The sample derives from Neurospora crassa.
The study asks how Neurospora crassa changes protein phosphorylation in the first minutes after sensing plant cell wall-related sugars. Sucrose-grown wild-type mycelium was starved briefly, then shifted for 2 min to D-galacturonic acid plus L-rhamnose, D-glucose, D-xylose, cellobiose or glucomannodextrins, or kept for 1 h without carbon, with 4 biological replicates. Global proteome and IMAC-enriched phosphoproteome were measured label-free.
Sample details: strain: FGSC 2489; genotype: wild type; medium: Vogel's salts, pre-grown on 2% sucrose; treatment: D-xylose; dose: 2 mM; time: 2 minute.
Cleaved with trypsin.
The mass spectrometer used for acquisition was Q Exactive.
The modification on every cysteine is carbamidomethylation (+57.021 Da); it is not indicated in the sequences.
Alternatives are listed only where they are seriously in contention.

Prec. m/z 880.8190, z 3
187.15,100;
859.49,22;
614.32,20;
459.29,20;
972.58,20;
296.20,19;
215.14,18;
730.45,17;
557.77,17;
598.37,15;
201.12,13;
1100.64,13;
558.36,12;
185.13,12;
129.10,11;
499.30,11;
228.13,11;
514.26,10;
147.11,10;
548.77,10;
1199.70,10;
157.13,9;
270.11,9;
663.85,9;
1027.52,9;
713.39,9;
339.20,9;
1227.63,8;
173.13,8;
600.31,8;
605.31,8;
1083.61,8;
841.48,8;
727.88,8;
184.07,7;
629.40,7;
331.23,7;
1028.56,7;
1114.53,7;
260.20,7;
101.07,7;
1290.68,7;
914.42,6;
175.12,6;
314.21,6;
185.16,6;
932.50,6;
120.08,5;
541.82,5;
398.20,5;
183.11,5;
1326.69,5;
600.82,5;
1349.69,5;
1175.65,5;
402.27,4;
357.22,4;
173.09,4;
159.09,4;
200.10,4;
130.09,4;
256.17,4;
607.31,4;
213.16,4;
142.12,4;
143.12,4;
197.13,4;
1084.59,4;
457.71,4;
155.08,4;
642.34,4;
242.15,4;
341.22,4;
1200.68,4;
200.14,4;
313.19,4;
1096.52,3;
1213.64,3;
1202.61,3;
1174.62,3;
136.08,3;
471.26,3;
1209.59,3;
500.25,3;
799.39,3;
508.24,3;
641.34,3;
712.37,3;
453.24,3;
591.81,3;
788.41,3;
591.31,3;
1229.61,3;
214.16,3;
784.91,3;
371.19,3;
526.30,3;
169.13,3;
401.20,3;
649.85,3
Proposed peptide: TIPGDKKGESDISIVQLETAVGAAIK, confident
Elemental formula: C115H198N30O40
Calculated monoisotopic mass: 2639.4382 Da
Explained intensity: 48%
Backbone bonds with an ion: 13 of 25
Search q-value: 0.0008
From protein: UTP--glucose-1-phosphate uridylyltransferase (NCU02797, Q7SEL5)
Precursor neutral mass: 2639.435 Da
Residues whose order the peaks leave open: T1-I2, P3-I14
Ions assigned: 147.11 (y1), 260.20 (y2), 331.23 (y3), 402.27 (y4), 459.29 (y5), 558.36 (y6), 629.40 (y7), 730.45 (y8), 859.49 (y9), 972.58 (y10), 1100.64 (y11), 1199.70 (y12), 215.14 (b2), 129.10 (y1-H2O), 130.09 (y1-NH3), 314.21 (y3-NH3), 357.22 (y8-NH3++), 841.48 (y9-H2O), 1083.61 (y11-NH3), 541.82 (y11-H2O++), 197.13 (b2-H2O), 187.15 (a2), 200.10 (int. GAA), 228.13 (int. AVG), 256.17 (int. AAI), 270.11 (int. PGD), 313.19 (int. GAAI), 341.22 (int. IVQ), 371.19 (int. QLE), 398.20 (int. PGDK), 401.20 (int. ETAV), 526.30 (int. PGDKK), 101.07 (imm. Q)